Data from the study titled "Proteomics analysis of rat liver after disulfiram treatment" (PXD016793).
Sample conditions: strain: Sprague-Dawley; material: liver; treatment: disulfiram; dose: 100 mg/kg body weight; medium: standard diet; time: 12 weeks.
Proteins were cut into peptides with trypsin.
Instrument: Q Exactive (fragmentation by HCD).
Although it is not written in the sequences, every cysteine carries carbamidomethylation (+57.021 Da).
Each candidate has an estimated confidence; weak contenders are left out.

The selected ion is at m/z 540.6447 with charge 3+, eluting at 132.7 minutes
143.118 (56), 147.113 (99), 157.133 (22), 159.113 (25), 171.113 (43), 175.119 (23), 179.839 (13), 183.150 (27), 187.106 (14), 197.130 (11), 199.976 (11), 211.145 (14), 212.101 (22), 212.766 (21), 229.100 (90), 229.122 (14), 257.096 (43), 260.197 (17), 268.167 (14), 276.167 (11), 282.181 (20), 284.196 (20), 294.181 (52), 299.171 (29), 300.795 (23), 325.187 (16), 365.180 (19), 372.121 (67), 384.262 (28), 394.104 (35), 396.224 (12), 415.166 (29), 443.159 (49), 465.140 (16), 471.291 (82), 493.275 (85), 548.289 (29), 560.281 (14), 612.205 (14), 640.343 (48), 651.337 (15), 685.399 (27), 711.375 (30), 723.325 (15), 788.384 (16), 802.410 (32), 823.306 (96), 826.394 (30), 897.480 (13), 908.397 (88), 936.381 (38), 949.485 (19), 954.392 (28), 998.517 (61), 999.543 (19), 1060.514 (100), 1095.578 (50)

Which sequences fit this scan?
AGLGILPPLHDIEFK, probability 0.99

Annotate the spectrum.
ion	m/z
y1	147.113
y8	998.517
y2	294.181
y9	1095.578
b4	299.171
y9^2+	548.289
y6	788.384
y5	651.337

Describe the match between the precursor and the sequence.
Expected m/z 540.6434; deviation +2.5 ppm.

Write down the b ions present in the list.
b4.

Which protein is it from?
Cytochrome P450 7A1 (Cyp7a1, P18125), residues 484 to 498.

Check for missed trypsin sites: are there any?
None were missed.